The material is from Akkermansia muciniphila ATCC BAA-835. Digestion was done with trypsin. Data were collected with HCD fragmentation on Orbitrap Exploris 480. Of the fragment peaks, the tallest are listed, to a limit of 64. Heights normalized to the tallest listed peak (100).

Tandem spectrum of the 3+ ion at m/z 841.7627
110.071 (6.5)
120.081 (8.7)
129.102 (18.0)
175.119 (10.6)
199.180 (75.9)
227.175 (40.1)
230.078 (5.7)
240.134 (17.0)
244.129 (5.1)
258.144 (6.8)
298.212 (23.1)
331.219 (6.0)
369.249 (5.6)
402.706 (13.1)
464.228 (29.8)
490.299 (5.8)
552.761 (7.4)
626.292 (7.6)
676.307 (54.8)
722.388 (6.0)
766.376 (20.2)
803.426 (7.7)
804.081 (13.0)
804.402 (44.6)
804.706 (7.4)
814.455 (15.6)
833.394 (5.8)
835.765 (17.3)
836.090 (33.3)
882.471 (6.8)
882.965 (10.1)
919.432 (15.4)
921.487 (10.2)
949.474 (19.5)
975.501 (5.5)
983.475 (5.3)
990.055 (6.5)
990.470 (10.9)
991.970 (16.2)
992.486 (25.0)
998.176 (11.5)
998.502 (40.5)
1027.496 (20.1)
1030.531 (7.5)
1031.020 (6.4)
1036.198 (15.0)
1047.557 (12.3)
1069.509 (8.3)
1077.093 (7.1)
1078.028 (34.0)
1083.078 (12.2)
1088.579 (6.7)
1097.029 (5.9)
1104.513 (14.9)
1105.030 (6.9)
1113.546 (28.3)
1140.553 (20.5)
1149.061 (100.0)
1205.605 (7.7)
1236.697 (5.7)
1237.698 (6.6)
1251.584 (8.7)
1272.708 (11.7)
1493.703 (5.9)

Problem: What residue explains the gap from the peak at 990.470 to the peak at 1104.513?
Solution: A gap of 114.043 fits asparagine (N), residue mass 114.043.

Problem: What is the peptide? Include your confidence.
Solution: {"LIAATAGYRGNLAFNADKPDGTMR": "99%"}

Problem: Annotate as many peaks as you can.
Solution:
1149.06,y22^2
199.18,a2
676.31,y6
804.40,y7
227.18,b2
1078.03,y20^2
836.09,parent-17^3
464.23,y4
1113.55,y21^2
298.21,b3
1140.55,y22-17^2
766.38,y14-18^2
1027.50,y19^2
835.77,parent-18^3
991.97,y18^2
919.43,y8
1104.51,y10
402.71,y7^2
1272.71,b13
990.47,y9
175.12,y1
120.08,imm. F
1251.58,y11
1069.51,y20-17^2
1205.61,y23^2
626.29,y11^2
1030.53,b20^2
552.76,y10^2
1105.03,y21-17^2
1088.58,b11
369.25,b4
983.48,y18-17^2
244.13,internal DK

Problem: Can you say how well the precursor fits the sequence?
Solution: The theoretical m/z is 841.7639, which gives an error of -1.5 ppm.

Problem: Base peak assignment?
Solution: m/z 1149.061 is due to y22^2, that is, the last 22 residues (AATAGYRGNLAFNADKPDGTMR), charge 2+.

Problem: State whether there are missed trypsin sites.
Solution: 1, C-terminal to R9.

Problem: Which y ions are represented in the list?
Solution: y1, y4, y6, y7, y8, y9, y10, y11, y18, y19, y20, y21, y22 and y23.